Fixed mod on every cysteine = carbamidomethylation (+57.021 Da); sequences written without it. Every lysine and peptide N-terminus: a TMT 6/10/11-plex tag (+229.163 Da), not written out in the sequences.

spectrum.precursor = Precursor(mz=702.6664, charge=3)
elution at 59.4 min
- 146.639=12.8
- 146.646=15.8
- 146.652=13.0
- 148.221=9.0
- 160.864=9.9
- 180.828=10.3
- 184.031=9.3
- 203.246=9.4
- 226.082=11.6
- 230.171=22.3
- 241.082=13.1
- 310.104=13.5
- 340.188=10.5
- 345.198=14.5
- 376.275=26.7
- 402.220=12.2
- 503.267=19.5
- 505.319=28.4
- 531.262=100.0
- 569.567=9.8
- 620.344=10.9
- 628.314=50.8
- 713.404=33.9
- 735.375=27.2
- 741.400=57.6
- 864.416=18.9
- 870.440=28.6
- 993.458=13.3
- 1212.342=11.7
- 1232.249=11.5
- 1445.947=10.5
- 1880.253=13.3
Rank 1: DGEPIENEEEDDEK
Posterior probability: 0.99
Competing matches: none close
Formula: C81[13C]8H138N18[15N]2O38
Precursor error: +4.0 ppm
Explained intensity: 72%
From protein: Neural cell adhesion molecule 1 (Ncam1, P13595)
Species: Mus musculus
Precursor neutral mass: 2104.977 Da
Order taken from the database: N7-E8
Identified fragments:
ion	m/z
tag ion	230.171
internal-EPI	340.188
b1	345.198
y1	376.275
b2	402.220
a3	503.267
y2	505.319
b3	531.262
y3	620.344
b4	628.314
a5	713.404
y4	735.375
b5	741.400
y5	864.416
b6	870.440
y6	993.458

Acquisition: Species of origin: Mus musculus. The sample: material: spinal cord, Triton X-100 insoluble fraction; extract: 0.5% Triton X-100 insoluble fraction. For digestion, trypsin was used. Source instrument: Orbitrap Fusion Lumos.